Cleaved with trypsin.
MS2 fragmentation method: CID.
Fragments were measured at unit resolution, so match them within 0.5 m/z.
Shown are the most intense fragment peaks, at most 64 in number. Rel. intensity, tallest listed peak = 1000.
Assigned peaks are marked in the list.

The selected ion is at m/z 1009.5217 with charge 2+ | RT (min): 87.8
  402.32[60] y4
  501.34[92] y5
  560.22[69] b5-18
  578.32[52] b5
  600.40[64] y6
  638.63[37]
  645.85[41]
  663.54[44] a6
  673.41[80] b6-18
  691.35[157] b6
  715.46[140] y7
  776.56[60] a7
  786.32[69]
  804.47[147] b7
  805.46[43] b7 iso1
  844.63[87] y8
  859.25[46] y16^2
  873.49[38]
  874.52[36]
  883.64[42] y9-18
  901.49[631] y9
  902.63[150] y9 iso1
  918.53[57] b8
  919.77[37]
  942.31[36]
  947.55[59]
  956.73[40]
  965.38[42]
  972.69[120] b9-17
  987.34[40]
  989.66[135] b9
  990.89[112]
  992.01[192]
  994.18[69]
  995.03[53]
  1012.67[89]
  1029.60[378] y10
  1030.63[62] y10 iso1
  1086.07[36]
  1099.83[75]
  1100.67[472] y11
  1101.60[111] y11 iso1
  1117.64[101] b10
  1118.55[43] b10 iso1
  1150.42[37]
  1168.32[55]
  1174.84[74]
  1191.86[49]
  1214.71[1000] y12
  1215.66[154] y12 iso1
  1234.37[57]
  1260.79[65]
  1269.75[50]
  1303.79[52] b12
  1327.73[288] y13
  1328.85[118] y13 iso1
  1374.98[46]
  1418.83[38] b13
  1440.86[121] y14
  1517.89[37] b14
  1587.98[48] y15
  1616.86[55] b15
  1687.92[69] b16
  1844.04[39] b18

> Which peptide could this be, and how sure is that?
LMGEFLINAQGEDVVAGVR - very high